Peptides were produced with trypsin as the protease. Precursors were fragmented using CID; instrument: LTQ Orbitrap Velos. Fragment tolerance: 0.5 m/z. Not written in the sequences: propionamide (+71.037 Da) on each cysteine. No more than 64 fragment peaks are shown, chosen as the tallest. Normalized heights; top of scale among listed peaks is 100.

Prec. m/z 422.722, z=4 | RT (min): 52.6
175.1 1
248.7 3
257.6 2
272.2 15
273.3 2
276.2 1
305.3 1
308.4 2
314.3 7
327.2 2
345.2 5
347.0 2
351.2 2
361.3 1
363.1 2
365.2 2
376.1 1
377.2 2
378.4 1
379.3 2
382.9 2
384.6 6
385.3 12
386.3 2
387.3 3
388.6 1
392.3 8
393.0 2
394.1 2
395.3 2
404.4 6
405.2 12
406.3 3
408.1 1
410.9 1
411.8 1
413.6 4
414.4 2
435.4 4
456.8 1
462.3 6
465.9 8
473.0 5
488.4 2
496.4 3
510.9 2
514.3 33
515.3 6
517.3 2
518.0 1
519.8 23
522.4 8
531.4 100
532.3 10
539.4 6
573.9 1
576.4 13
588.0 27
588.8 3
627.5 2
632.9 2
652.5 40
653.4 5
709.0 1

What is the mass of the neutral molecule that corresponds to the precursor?
1686.859 Da, which is the difference m/z − 1.00728 multiplied by 4.

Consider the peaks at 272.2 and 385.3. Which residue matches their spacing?
Measured gap 113.1 versus residue mass 113.1: a match to leucine or isoleucine (L/I).

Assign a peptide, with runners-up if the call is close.
KIDHMFGTMIEIPR [99%]

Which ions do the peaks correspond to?
m/z 272.2: y2
m/z 314.3: y5 2+
m/z 385.3: y3
m/z 386.3: y3 isotope
m/z 465.9: b8 2+
m/z 496.4: y4-H2O
m/z 514.3: y4
m/z 515.3: y4 isotope
m/z 531.4: b9 2+
m/z 588.0: b10 2+
m/z 627.5: y5
m/z 652.5: b11 2+

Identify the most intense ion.
m/z 531.4 corresponds to b9 2+, i.e. the first 9 residues (KIDHMFGTM), charge 2+.

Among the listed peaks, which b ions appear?
b8, b9, b10 and b11.